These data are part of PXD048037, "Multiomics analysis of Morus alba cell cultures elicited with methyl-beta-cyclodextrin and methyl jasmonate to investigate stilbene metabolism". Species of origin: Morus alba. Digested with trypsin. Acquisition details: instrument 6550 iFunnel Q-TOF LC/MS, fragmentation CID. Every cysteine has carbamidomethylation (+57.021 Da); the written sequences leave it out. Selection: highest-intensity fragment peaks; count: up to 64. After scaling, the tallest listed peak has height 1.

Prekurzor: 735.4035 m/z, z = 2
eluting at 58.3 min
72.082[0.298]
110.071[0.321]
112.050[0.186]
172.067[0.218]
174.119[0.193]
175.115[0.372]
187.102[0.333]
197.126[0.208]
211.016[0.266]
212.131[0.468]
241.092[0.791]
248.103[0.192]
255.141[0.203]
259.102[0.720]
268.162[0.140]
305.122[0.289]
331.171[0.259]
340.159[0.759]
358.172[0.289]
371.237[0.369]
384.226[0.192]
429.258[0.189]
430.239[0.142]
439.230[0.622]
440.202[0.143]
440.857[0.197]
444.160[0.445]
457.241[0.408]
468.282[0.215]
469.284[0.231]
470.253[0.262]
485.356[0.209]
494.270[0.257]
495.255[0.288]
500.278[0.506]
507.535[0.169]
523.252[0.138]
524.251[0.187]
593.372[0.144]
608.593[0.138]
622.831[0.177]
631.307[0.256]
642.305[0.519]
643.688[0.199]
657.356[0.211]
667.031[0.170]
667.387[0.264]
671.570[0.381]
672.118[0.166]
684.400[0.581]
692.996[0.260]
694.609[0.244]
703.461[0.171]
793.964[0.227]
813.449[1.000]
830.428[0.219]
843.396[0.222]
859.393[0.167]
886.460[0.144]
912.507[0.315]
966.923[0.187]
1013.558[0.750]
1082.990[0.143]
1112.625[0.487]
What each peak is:
- y1+, 175.115
- y3+, 371.237
- y4+, 500.278
- y6+, 684.400
- y7+, 813.449
- y8+, 912.507
- y9+, 1013.558
- y10+, 1112.625
- b3+, 259.102
- b4+, 358.172
- b5+, 457.241
- b7+, 657.356
- y6-NH3+, 667.387
- b3-H2O+, 241.092
- b4-H2O+, 340.159
- b5-H2O+, 439.230
- internal PV, 197.126
- immonium V, 72.082
Peptide: GNSVVTVEALEPVR (almost certain)
Chemical formula: C63H108N18O22
Calculated monoisotopic mass: 1468.7886 Da
Share of listed intensity explained: 46%
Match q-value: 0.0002
From protein: Small nuclear ribonucleoprotein G (L484_019147, W9RGQ3)
Protein positions: 64-77
Precursor neutral mass: 1468.792 Da
Residues the ladder does not order: G1-S3, A9-L10, P12-V13